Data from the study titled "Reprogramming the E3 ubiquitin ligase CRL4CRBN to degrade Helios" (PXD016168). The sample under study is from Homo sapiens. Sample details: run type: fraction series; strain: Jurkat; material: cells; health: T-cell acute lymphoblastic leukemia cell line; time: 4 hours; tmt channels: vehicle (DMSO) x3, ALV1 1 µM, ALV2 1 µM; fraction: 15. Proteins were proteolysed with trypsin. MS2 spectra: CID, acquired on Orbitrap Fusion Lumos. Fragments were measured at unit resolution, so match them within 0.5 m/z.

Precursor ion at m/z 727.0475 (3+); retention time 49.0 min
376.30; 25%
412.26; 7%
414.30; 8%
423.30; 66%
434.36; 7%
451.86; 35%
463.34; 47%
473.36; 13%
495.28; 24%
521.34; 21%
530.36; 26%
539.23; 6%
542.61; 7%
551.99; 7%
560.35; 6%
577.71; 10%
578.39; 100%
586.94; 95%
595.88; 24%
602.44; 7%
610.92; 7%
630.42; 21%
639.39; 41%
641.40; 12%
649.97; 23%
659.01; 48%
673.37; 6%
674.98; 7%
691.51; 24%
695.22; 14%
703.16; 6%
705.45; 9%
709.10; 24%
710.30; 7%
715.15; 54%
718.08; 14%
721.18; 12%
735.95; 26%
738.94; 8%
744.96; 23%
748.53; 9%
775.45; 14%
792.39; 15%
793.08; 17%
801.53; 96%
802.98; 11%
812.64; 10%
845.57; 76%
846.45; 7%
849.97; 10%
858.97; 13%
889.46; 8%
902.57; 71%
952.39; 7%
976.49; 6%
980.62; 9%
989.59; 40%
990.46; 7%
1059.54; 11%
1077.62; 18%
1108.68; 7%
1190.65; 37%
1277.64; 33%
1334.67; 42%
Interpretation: [TMT6plex]-EGNGTSNSTLSGPGLDSK[TMT6plex] [firm]
Mods: a TMT 6/10/11-plex tag on the N-terminus and a TMT 6/10/11-plex tag on K18
Calculated mass: 2178.1170 Da
Error: +1.7 ppm
Backbone bonds with an ion: 13 of 17
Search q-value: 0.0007
Source protein: Mediator of RNA polymerase II transcription subunit 1 (MED1, Q15648)
Position in protein: 974-991
Taxon: Homo sapiens
Observed mass: 2178.121 Da
Residues whose order the peaks leave open: E1-N3, G4-S6
Labelled peaks:
376.30	y1+
463.34	y2+
578.39	y3+
691.51	y4+
748.53	y5+
845.57	y6+
423.30	y6++
902.57	y7+
451.86	y7++
989.59	y8+
495.28	y8++
551.99	y9++
602.44	y10++
703.16	y12++
530.36	b3+
775.45	b6+
889.46	b7+
976.49	b8+
1077.62	b9+
539.23	b9++
1190.65	b10+
595.88	b10++
1277.64	b11+
639.39	b11++
1334.67	b12+
744.96	b14++
801.53	b15++
858.97	b16++
560.35	y3-H2O+
673.37	y4-H2O+
1059.54	b9-H2O+
586.94	b10-H2O++
630.42	b11-H2O++
659.01	b12-H2O++
735.95	b14-H2O++
792.39	b15-H2O++
849.97	b16-H2O++
721.18	parent-H2O+++
846.45	y6+ isotope
990.46	y8+ isotope